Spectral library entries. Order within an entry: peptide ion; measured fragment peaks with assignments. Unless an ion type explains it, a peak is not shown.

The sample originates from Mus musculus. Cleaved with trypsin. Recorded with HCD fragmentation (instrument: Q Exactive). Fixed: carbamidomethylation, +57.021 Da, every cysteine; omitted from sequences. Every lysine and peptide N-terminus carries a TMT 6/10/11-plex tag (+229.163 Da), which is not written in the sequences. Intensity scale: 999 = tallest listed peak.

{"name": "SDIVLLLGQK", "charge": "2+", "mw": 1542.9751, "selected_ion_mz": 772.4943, "mz_values": [101.071, 213.159, 230.170, 289.207, 317.202, 326.243, 376.275, 432.229, 487.306, 504.334, 517.317, 544.330, 545.313, 561.355, 616.386, 644.381, 674.439, 729.470, 757.465, 763.489, 787.522, 842.552, 870.549, 900.607, 983.633, 999.675, 1040.652, 1112.759], "intensity_values": [54, 34, 999, 58, 103, 30, 427, 750, 28, 104, 81, 34, 437, 449, 80, 477, 279, 62, 515, 26, 195, 37, 328, 188, 105, 103, 42, 72], "ann": ["Q immonium", "int(IV)", "tag ion", "a1", "b1", "int(IVL)", "y1", "b2", "y2-NH3", "y2", "a3", "y3-NH3", "b3", "y3", "a4", "b4", "y4", "a5", "b5", "precursor-H2O++", "y5", "a6", "b6", "y6", "b7", "y7", "b8", "y8"]}
Est. probability: 0.99

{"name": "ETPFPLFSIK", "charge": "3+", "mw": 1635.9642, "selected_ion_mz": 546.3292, "mz_values": [102.055, 120.081, 173.128, 183.149, 201.123, 207.113, 211.144, 217.097, 230.170, 235.108, 331.217, 359.212, 359.246, 376.275, 432.265, 442.249, 460.259, 489.359, 539.302, 557.311, 576.391, 676.385, 704.380, 705.447, 723.459, 801.433, 836.541, 886.522, 914.516], "intensity_values": [30, 885, 66, 361, 23, 55, 141, 22, 466, 45, 54, 183, 25, 873, 56, 77, 588, 287, 49, 41, 478, 333, 999, 33, 327, 27, 44, 67, 80], "ann": ["E immonium", "F immonium", "int(SI-CO)", "int(PL-CO)", "int(SI)", "int(FS-CO)", "int(PL)", "int(FS-H2O)", "tag ion", "int(FS)", "a1", "b1", "y1-NH3", "y1", "a2", "b2-H2O", "b2", "y2", "b3-H2O", "b3", "y3", "a4", "b4", "y4-H2O", "y4", "b5", "y5", "a6", "b6"]}
Est. probability: 0.99

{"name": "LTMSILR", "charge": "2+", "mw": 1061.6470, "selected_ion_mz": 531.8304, "mz_values": [104.053, 112.087, 158.092, 175.119, 230.170, 271.176, 288.202, 302.116, 315.259, 320.127, 343.254, 444.301, 575.341, 619.360, 634.379, 644.361, 662.373, 720.406, 747.461, 757.447, 775.457, 888.535], "intensity_values": [97, 94, 226, 999, 846, 180, 53, 49, 117, 50, 184, 130, 221, 69, 79, 171, 612, 146, 102, 109, 235, 44], "ann": ["M immonium", "R-NH3 immonium", "y1-NH3", "y1", "tag ion", "y2-NH3", "y2", "int(TMS-H2O)", "a1", "int(TMS)", "b1", "b2", "b3", "y5", "a4", "b4-H2O", "b4", "y6", "a5", "b5-H2O", "b5", "b6"]}
Est. probability: 0.99

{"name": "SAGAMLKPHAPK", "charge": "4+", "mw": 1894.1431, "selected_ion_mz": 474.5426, "mz_values": [104.053, 110.071, 230.170, 237.167, 376.275, 445.260, 488.304, 516.297, 544.364, 559.343, 647.337], "intensity_values": [146, 440, 999, 142, 405, 85, 52, 236, 110, 708, 226], "ann": ["M immonium", "H immonium", "tag ion", "y2++", "y1", "b3", "a4", "b4", "y3", "b7++", "b5"]}
Est. probability: 0.99